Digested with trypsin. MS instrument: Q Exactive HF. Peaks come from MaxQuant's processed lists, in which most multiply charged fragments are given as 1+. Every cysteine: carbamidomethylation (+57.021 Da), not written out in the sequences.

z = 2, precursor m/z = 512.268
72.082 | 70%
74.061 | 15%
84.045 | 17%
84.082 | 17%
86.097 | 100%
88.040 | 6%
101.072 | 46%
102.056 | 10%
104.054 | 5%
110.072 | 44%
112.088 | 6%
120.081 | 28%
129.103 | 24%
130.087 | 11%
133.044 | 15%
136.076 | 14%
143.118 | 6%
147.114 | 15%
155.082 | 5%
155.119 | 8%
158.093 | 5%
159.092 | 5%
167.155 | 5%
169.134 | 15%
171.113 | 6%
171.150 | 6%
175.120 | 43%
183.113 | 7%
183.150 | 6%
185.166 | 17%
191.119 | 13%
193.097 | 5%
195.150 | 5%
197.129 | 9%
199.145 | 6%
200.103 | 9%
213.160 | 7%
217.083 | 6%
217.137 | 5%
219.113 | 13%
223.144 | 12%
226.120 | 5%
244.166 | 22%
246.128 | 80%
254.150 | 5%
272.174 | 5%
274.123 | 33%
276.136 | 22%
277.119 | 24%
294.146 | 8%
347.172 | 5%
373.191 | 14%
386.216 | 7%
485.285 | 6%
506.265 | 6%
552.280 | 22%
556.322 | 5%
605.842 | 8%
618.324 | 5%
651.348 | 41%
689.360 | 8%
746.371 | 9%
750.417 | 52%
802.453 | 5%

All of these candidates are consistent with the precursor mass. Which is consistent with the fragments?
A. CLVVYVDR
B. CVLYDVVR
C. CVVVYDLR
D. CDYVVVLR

A, peptide CLVVYVDR. Number of matched b and y ions: 6 for A, 3 for B, 1 for C and 1 for D.

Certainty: 99%
Matched peaks:
72.082: immonium V
86.097: immonium L/I
88.040: immonium D
112.088: immonium R-NH3
133.044: a_1
136.076: immonium Y
158.093: y_1-NH3
171.150: int(VV-CO)
175.120: y_1
185.166: int(LV-CO)
199.145: int(VV)
213.160: int(LV)
246.128: a_2
274.123: b_2
373.191: b_3
552.280: y_4
651.348: y_5
750.417: y_6